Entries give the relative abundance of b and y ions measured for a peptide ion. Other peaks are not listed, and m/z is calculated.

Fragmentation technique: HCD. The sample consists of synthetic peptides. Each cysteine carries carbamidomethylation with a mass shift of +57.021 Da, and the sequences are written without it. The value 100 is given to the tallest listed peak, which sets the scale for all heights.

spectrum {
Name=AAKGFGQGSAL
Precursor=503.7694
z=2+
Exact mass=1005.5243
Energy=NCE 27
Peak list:
- m/z=132.102, I=100.0 y(1)
- m/z=143.081, I=24.6 b(2)
- m/z=203.139, I=97.3 y(2)
- m/z=271.176, I=6.1 b(3)
- m/z=290.171, I=6.7 y(3)
- m/z=328.198, I=8.8 b(4)
- m/z=330.677, I=8.8 b(7)^2+
- m/z=347.193, I=11.0 y(4)
- m/z=359.188, I=10.4 b(8)^2+
- m/z=402.704, I=26.9 b(9)^2+
- m/z=438.222, I=12.9 b(10)^2+
- m/z=475.266, I=39.2 b(5)
- m/z=532.273, I=26.6 y(6)
- m/z=532.288, I=26.6 b(6)
- m/z=660.346, I=30.3 b(7)
- m/z=679.341, I=4.0 y(7)
- m/z=717.368, I=25.1 b(8)
- m/z=736.362, I=10.4 y(8)
- m/z=804.400, I=82.0 b(9)
- m/z=864.457, I=43.0 y(9)
- m/z=875.437, I=89.0 b(10)
- m/z=935.495, I=6.2 y(10)
}

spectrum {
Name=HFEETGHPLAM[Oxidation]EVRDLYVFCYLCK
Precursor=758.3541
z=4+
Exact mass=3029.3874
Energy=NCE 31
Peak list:
- m/z=147.113, I=29.9 y(1)
- m/z=285.135, I=58.6 b(2)
- m/z=307.143, I=100.0 y(2)
- m/z=419.678, I=97.0 b(7)^2+
- m/z=420.228, I=15.7 y(3)
- m/z=445.699, I=6.6 y(6)^2+
- m/z=468.204, I=8.0 b(8)^2+
- m/z=524.746, I=25.4 b(9)^2+
- m/z=543.220, I=8.5 b(4)
- m/z=560.265, I=10.4 b(10)^2+
- m/z=583.291, I=14.7 y(4)
- m/z=589.270, I=6.9 b(15)^3+
- m/z=626.965, I=7.8 b(16)^3+
- m/z=633.782, I=6.3 b(11)^2+
- m/z=681.319, I=30.9 b(17)^3+
- m/z=698.304, I=14.0 b(12)^2+
- m/z=701.289, I=70.1 b(6)
- m/z=714.342, I=38.6 b(18)^3+
- m/z=731.690, I=75.5 y(17)^3+
- m/z=743.321, I=27.4 y(5)
- m/z=747.838, I=6.8 b(13)^2+
- m/z=763.365, I=19.2 b(19)^3+
- m/z=818.405, I=30.8 y(12)^2+
- m/z=838.348, I=75.4 b(7)
- m/z=890.390, I=29.0 y(6)
- m/z=916.094, I=16.0 y(22)^3+
- m/z=956.444, I=12.2 y(14)^2+
- m/z=965.117, I=31.2 y(23)^3+
- m/z=989.458, I=12.2 y(7)
- m/z=991.962, I=32.1 y(15)^2+
- m/z=1021.475, I=16.4 b(17)^2+
- m/z=1048.504, I=16.7 y(16)^2+
- m/z=1071.010, I=14.5 b(18)^2+
- m/z=1097.031, I=55.8 y(17)^2+
}

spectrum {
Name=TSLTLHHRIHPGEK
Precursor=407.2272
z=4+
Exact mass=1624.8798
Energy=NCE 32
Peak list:
- m/z=147.113, I=49.7 y(1)
- m/z=189.087, I=23.7 b(2)
- m/z=215.618, I=19.8 y(4)^2+
- m/z=276.155, I=5.1 y(2)
- m/z=302.171, I=7.5 b(3)
- m/z=325.182, I=6.3 y(8)^3+
- m/z=327.184, I=4.0 b(6)^2+
- m/z=333.177, I=13.9 y(3)
- m/z=370.869, I=18.5 y(9)^3+
- m/z=403.219, I=6.2 b(4)
- m/z=408.563, I=13.2 y(10)^3+
- m/z=418.741, I=10.7 y(7)^2+
- m/z=430.230, I=85.7 y(4)
- m/z=442.246, I=38.8 y(11)^3+
- m/z=479.941, I=38.0 y(12)^3+
- m/z=487.270, I=50.7 y(8)^2+
- m/z=508.951, I=21.2 y(13)^3+
- m/z=555.799, I=75.5 y(9)^2+
- m/z=567.289, I=5.1 y(5)
- m/z=612.341, I=38.9 y(10)^2+
- m/z=662.865, I=100.0 y(11)^2+
- m/z=973.533, I=9.6 y(8)
}

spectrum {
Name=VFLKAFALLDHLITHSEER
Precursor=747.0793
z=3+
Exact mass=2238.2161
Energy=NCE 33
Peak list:
- m/z=175.119, I=39.4 y(1)
- m/z=247.144, I=66.7 b(2)
- m/z=561.289, I=26.5 y(9)^2+
- m/z=628.364, I=22.9 b(11)^2+
- m/z=758.343, I=43.2 y(6)
- m/z=767.405, I=36.5 y(13)^2+
- m/z=840.939, I=48.0 y(14)^2+
- m/z=871.427, I=50.2 y(7)
- m/z=876.457, I=100.0 y(15)^2+
- m/z=940.505, I=30.8 y(16)^2+
- m/z=984.511, I=30.7 y(8)
- m/z=997.047, I=35.4 y(17)^2+
- m/z=1121.570, I=32.0 y(9)
}

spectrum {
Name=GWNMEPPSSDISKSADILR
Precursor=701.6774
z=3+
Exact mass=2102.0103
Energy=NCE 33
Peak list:
- m/z=175.119, I=7.2 y(1)
- m/z=244.108, I=14.0 b(2)
- m/z=288.203, I=1.2 y(2)
- m/z=358.151, I=13.4 b(3)
- m/z=401.287, I=7.0 y(3)
- m/z=602.830, I=1.7 y(11)^2+
- m/z=646.346, I=1.8 y(12)^2+
- m/z=674.383, I=7.2 y(6)
- m/z=694.873, I=21.6 y(13)^2+
- m/z=743.399, I=100.0 y(14)^2+
- m/z=802.478, I=1.4 y(7)
- m/z=889.510, I=6.4 y(8)
- m/z=930.462, I=1.5 y(17)^2+
- m/z=1002.594, I=3.7 y(9)
- m/z=1117.621, I=1.7 y(10)
- m/z=1204.653, I=1.4 y(11)
- m/z=1291.685, I=1.2 y(12)
- m/z=1388.738, I=4.6 y(13)
}

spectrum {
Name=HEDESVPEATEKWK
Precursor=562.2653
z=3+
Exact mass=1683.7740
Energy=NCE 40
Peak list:
- m/z=147.113, I=46.3 y(1)
- m/z=256.093, I=4.6 b(4)^2+
- m/z=267.109, I=76.1 b(2)
- m/z=333.192, I=37.0 y(2)
- m/z=382.136, I=42.7 b(3)
- m/z=461.287, I=30.7 y(3)
- m/z=494.759, I=38.6 y(8)^2+
- m/z=511.178, I=54.9 b(4)
- m/z=590.330, I=15.8 y(4)
- m/z=598.210, I=100.0 b(5)
- m/z=691.377, I=17.7 y(5)
- m/z=697.279, I=33.9 b(6)
- m/z=762.414, I=44.8 y(6)
- m/z=891.457, I=34.7 y(7)
- m/z=988.510, I=32.0 y(8)
}

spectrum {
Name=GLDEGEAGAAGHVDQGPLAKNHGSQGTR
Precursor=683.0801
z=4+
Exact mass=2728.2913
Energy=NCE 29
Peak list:
- m/z=171.113, I=25.7 b(2)
- m/z=286.139, I=24.7 y(8)^3+
- m/z=286.140, I=24.7 b(3)
- m/z=371.683, I=1.0 y(7)^2+
- m/z=415.182, I=8.1 b(4)
- m/z=428.705, I=3.5 y(8)^2+
- m/z=461.247, I=0.9 y(4)
- m/z=472.204, I=2.2 b(5)
- m/z=484.255, I=1.0 y(14)^3+
- m/z=492.752, I=3.2 y(9)^2+
- m/z=528.271, I=3.5 y(10)^2+
- m/z=555.620, I=0.8 y(16)^3+
- m/z=584.813, I=1.1 y(11)^2+
- m/z=601.246, I=2.5 b(6)
- m/z=601.307, I=2.3 y(17)^3+
- m/z=605.300, I=3.8 y(6)
- m/z=620.314, I=7.1 y(18)^3+
- m/z=633.339, I=2.4 y(12)^2+
- m/z=643.993, I=12.0 y(19)^3+
- m/z=661.850, I=5.5 y(13)^2+
- m/z=667.672, I=9.9 y(20)^3+
- m/z=672.284, I=2.7 b(7)
- m/z=686.679, I=56.1 y(21)^3+
- m/z=710.358, I=68.9 y(22)^3+
- m/z=725.879, I=9.0 y(14)^2+
- m/z=742.359, I=5.7 y(7)
- m/z=753.372, I=19.0 y(23)^3+
- m/z=772.379, I=100.0 y(24)^3+
- m/z=783.393, I=10.7 y(15)^2+
- m/z=800.342, I=1.6 b(9)
- m/z=815.394, I=33.4 y(25)^3+
- m/z=832.927, I=8.6 y(16)^2+
- m/z=853.736, I=91.9 y(26)^3+
- m/z=856.402, I=5.2 y(8)
- m/z=901.456, I=3.5 y(17)^2+
- m/z=929.967, I=11.0 y(18)^2+
- m/z=965.486, I=8.8 y(19)^2+
- m/z=984.497, I=1.9 y(9)
- m/z=1001.004, I=2.9 y(20)^2+
- m/z=1029.515, I=7.4 y(21)^2+
- m/z=1065.033, I=2.5 y(22)^2+
}